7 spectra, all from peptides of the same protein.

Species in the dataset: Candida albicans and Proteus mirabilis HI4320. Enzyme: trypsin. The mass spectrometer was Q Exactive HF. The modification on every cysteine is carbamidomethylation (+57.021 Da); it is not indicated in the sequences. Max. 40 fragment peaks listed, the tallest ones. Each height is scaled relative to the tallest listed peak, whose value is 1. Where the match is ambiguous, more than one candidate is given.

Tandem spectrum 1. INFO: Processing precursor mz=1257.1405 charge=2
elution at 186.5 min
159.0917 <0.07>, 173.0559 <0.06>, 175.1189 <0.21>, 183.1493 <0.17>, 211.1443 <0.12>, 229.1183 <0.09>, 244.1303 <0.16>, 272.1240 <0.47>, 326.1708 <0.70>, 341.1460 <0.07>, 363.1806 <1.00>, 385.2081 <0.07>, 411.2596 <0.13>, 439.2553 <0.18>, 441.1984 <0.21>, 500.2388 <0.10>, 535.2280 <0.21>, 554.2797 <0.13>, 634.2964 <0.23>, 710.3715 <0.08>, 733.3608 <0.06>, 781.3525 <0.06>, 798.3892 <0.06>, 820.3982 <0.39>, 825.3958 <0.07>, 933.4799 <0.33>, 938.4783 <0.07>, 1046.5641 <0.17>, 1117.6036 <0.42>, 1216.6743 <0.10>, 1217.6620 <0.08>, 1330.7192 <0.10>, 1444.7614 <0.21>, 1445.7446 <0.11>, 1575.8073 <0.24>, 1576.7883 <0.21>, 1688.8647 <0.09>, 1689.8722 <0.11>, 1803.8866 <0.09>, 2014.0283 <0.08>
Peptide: DGVLDPLDIMNNVAIISVVGDGMR (confidence 0.99)
Annotated peaks:
  173.0559 b2
  175.1189 y1
  183.1493 internal PL-CO
  211.1443 internal PL
  229.1183 internal LD
  244.1303 a3
  272.1240 b3
  326.1708 internal LDP
  363.1806 y3
  385.2081 b4
  439.2553 internal LDPL
  441.1984 internal DPLD
  500.2388 b5
  535.2280 y5
  634.2964 y6
  710.3715 b7
  733.3608 y7
  820.3982 y8
  825.3958 b8
  933.4799 y9
  938.4783 b9
  1046.5641 y10
  1117.6036 y11
  1216.6743 y12
  1330.7192 y13
  1444.7614 y14
  1575.8073 y15
  1688.8647 y16
  1689.8722 y16 isotope
  1803.8866 y17
  2014.0283 y19

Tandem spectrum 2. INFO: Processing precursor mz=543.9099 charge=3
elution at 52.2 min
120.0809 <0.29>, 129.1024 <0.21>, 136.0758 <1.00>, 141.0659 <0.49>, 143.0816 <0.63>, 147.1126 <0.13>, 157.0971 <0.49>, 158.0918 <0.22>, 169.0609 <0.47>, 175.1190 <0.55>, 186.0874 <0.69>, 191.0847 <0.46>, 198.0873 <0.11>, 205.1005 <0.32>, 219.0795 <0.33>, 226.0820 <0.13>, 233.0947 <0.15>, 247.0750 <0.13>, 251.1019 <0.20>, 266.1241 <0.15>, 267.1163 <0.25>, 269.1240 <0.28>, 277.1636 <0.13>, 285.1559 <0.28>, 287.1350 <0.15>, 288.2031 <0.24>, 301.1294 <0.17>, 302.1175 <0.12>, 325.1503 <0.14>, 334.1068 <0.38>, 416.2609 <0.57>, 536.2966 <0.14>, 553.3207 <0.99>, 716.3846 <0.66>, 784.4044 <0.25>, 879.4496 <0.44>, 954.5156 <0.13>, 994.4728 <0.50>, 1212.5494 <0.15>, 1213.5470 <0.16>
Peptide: ANTMSMDYYHQIR (confidence 0.99)
Annotated peaks:
  136.0758 Imm-Y
  158.0918 a2
  169.0609 b2-NH3
  175.1190 y1
  186.0874 b2
  191.0847 internal MS-CO
  205.1005 internal TM-CO
  219.0795 internal MS
  233.0947 internal TM
  247.0750 internal MD
  266.1241 internal HQ
  269.1240 b3-H2O
  277.1636 y4++
  287.1350 b3
  288.2031 y2
  301.1294 internal YH
  334.1068 internal SMD
  416.2609 y3
  536.2966 y4-NH3
  553.3207 y4
  716.3846 y5
  879.4496 y6
  994.4728 y7
  1212.5494 y9
  1213.5470 y9 isotope

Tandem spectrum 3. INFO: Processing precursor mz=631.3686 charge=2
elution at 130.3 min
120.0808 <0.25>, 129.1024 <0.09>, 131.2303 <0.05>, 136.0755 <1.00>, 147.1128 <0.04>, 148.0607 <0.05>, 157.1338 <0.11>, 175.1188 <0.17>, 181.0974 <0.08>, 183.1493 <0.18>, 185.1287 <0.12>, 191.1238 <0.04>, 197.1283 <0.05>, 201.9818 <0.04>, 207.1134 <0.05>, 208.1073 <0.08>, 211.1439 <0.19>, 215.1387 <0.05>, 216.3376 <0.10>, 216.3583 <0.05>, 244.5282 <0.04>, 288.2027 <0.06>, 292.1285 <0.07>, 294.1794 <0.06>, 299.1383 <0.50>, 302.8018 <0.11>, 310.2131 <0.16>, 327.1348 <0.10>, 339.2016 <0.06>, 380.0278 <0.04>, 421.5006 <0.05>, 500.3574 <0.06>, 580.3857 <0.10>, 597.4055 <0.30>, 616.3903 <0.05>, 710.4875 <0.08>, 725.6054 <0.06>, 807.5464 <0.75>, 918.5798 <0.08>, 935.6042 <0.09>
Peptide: YYQPIPLVLR (confidence 0.99)
Annotated peaks:
  136.0755 Imm-Y
  175.1188 y1
  183.1493 internal PI-CO
  211.1439 internal PI
  288.2027 y2
  292.1285 internal YQ
  299.1383 a2
  310.2131 internal PLV
  327.1348 b2
  339.2016 internal QPI
  500.3574 y4
  580.3857 y5-NH3
  597.4055 y5
  710.4875 y6
  807.5464 y7
  918.5798 y8-NH3
  935.6042 y8

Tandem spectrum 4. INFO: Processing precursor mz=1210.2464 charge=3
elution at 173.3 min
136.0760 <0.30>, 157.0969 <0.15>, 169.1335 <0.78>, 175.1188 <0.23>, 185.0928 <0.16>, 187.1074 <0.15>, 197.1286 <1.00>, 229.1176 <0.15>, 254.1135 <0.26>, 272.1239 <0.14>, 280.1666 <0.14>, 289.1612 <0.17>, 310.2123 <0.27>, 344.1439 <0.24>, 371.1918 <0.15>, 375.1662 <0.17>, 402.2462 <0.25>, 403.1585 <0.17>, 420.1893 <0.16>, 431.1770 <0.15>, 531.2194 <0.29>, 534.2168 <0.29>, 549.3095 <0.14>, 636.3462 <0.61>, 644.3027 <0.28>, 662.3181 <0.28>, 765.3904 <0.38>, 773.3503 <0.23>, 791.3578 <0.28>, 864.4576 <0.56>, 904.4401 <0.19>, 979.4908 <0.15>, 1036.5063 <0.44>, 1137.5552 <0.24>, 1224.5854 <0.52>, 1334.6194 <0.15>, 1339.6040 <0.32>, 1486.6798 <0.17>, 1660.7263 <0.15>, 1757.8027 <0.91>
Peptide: EAGYQLELSDIDVEPVLPSSFDSTGDVESFLNR (confidence 0.99)
Annotated peaks:
  136.0760 Imm-Y
  157.0969 internal PS-CO
  169.1335 internal PV-CO
  175.1188 y1
  185.0928 internal PS
  197.1286 internal PV
  229.1176 internal DI
  254.1135 internal PSS-H2O
  272.1239 internal PSS
  289.1612 y2
  310.2123 internal PVL
  344.1439 internal DID
  371.1918 internal QLE
  402.2462 y3
  403.1585 b4-H2O
  420.1893 internal AGYQ
  431.1770 internal SDID
  531.2194 b5-H2O
  534.2168 internal PSSFD
  549.3095 y4
  636.3462 y5
  644.3027 b6-H2O
  662.3181 b6
  765.3904 y6
  773.3503 b7-H2O
  791.3578 b7
  864.4576 y7
  904.4401 b8
  979.4908 y8
  1036.5063 y9
  1137.5552 y10
  1224.5854 y11
  1334.6194 b12
  1339.6040 y12
  1486.6798 y13
  1757.8027 y16

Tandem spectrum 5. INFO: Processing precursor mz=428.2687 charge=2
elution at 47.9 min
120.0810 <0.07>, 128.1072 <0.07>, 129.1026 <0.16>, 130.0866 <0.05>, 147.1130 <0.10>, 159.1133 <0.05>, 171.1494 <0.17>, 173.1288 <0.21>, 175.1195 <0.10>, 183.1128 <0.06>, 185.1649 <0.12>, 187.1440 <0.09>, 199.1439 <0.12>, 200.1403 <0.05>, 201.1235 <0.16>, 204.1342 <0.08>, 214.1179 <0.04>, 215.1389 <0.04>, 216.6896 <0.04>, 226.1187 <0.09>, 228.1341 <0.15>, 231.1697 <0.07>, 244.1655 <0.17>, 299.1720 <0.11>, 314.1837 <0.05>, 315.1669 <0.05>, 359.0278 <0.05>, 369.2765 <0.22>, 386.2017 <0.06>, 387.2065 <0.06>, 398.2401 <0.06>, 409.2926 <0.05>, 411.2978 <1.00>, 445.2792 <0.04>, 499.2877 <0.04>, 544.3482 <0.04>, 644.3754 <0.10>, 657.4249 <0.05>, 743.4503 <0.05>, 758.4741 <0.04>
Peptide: ISALNIPK (confidence 0.95)
Annotated peaks:
  129.1026 y1-H2O
  130.0866 y1-NH3
  147.1130 y1
  173.1288 a2
  183.1128 b2-H2O
  201.1235 b2
  244.1655 y2
  499.2877 b5

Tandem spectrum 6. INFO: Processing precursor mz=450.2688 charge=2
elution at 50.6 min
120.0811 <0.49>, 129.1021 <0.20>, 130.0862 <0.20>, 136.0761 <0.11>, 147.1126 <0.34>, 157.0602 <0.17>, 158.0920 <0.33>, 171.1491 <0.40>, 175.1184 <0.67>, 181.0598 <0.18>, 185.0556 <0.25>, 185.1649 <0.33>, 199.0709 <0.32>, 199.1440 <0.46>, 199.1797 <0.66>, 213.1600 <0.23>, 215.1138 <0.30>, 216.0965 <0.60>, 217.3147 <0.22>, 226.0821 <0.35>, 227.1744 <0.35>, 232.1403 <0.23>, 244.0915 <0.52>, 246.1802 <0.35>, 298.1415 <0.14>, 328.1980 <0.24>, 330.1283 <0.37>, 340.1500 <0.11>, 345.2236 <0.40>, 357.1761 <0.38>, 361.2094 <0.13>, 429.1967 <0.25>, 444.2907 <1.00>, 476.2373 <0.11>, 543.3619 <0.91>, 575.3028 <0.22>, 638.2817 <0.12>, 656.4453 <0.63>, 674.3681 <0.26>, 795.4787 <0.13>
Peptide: NELVVLGR (confidence 0.99)
Annotated peaks:
  158.0920 y1-NH3
  171.1491 internal VV-CO
  175.1184 y1
  185.1649 internal LV-CO
  199.1440 internal VV
  213.1600 internal LV
  215.1138 y2-NH3
  216.0965 a2
  226.0821 b2-H2O
  232.1403 y2
  244.0915 b2
  328.1980 y3-NH3
  340.1500 b3-NH3
  345.2236 y3
  357.1761 b3
  444.2907 y4
  543.3619 y5
  656.4453 y6
Apparently also in the isolation window: LLVVDDVK (2+, m/z 450.77): y1 147.1126, b2 227.1744, y2 246.1802, y3 361.2094, y4 476.2373, y5 575.3028, y6 674.3681

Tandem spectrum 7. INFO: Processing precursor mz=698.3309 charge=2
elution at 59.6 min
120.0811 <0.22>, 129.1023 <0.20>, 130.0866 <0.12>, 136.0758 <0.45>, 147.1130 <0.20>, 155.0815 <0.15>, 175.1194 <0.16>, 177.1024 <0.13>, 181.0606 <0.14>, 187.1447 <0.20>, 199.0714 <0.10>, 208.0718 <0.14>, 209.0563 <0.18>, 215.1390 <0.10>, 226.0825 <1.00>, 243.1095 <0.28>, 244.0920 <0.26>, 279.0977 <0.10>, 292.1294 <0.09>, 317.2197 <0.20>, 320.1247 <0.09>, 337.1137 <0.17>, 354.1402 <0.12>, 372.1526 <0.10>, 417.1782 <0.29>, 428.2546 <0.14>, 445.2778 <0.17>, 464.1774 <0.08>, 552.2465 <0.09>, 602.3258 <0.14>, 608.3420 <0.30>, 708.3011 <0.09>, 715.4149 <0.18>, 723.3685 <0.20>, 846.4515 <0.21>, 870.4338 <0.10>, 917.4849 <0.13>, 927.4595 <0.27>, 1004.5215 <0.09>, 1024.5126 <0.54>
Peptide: ENQPGFDYQGLK (confidence 0.99)
Annotated peaks:
  120.0811 Imm-F
  129.1023 y1-H2O
  130.0866 y1-NH3
  136.0758 Imm-Y
  147.1130 y1
  155.0815 internal PG
  226.0825 b2-H2O
  243.1095 internal NQ
  244.0920 b2
  292.1294 internal YQ
  317.2197 y3
  320.1247 internal GFD
  354.1402 b3-H2O
  372.1526 b3
  417.1782 internal PGFD
  428.2546 y4-NH3
  445.2778 y4
  464.1774 internal DYQG
  608.3420 y5
  708.3011 internal PGFDYQ
  723.3685 y6
  870.4338 y7
  927.4595 y8
  1024.5126 y9
Apparently also in the isolation window: YDNSAMIEQAVR (2+, m/z 698.83): y1 175.1194, b2 279.0977, y5 602.3258, y6 715.4149, y7 846.4515, y8 917.4849, y9 1004.5215

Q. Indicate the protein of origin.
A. Bifunctional aspartokinase/homoserine dehydrogenase (thrA, B1VJ39, Proteus mirabilis).

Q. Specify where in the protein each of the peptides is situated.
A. ENQPGFDYQGLK (80-91), ISALNIPK (174-181), NELVVLGR (197-204), DGVLDPLDIMNNVAIISVVGDGMR (384-407), ANTMSMDYYHQIR (581-593), EAGYQLELSDIDVEPVLPSSFDSTGDVESFLNR (689-721), YYQPIPLVLR (783-792).

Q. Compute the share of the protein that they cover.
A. covered=108; length=819 residues; coverage=13%